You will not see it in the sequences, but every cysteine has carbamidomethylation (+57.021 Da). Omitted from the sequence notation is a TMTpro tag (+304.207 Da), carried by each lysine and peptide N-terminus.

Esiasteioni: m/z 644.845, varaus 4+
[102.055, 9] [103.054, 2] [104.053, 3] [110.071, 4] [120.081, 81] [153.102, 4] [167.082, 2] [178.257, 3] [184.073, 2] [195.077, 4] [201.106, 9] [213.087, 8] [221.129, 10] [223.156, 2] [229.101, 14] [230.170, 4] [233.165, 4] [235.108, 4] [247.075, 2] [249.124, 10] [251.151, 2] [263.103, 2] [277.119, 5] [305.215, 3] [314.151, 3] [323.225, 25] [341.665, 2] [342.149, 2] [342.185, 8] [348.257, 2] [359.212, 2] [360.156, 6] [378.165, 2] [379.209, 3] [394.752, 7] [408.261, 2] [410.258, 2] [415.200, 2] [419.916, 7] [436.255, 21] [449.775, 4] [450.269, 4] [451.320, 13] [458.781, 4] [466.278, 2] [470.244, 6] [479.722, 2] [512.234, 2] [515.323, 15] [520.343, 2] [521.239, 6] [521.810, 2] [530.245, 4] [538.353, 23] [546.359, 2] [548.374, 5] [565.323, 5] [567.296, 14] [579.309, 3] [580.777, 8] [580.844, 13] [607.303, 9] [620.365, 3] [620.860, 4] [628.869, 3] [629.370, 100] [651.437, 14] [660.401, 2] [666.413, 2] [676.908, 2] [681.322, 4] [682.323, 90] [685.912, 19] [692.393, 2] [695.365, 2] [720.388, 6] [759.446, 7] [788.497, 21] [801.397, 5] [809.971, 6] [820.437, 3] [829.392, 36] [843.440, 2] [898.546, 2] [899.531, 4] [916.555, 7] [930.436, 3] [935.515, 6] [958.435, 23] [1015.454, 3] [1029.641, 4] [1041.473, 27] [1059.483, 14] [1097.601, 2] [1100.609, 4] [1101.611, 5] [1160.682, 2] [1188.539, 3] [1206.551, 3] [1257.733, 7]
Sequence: MMDFETFLPMLQHISK [99%]
PTMs: only the fixed ones; Cleavages seen: 15 of 15; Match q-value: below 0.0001; Protein match: Myosin light chain 3 (Myl3, P09542); Stretches of unproven order: none
Fragment matches: 451.320 y1, 538.353 y2, 651.437 y3, 788.497 y4, 394.752 y4^2, 916.555 y5, 458.781 y5^2, 1029.641 y6, 515.323 y6^2, 1160.682 y7, 580.844 y7^2, 1257.733 y8, 629.370 y8^2, 419.916 y8^3, 685.912 y9^2, 759.446 y10^2, 809.971 y11^2, 436.255 b1, 567.296 b2, 682.323 b3, 829.392 b4, 958.435 b5, 1059.483 b6, 1206.551 b7, 520.343 y2-H2O, 898.546 y5-H2O, 899.531 y5-NH3, 449.775 y5-H2O^2, 450.269 y5-NH3^2, 620.365 y8-H2O^2, 620.860 y8-NH3^2, 676.908 y9-H2O^2, 1041.473 b6-H2O, 1188.539 b7-H2O, 408.261 a1, 801.397 a4, 930.436 a5, 201.106 int(PM-CO), 221.129 int(TF-CO), 223.156 int(HI-CO), 229.101 int(PM), 235.108 int(DF-CO), 247.075 int(MD), 249.124 int(TF), 251.151 int(HI), 263.103 int(DF), 277.119 int(FE), 342.185 int(LPM), 360.156 int(FET-H2O), 378.165 int(FET), 379.209 int(LQH), 470.244 int(PMLQ), 607.303 int(PMLQH), 720.388 int(PMLQHI), 102.055 Imm-E, 104.053 Imm-M, 110.071 Imm-H, 120.081 Imm-F, 305.215 tag ion

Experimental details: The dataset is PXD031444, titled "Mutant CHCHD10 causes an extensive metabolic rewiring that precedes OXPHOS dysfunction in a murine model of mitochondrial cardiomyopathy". Source species: Mus musculus. Conditions of this sample: material: heart. The protease used was trypsin. Spectra were acquired by HCD fragmentation; the instrument was Orbitrap Fusion Lumos.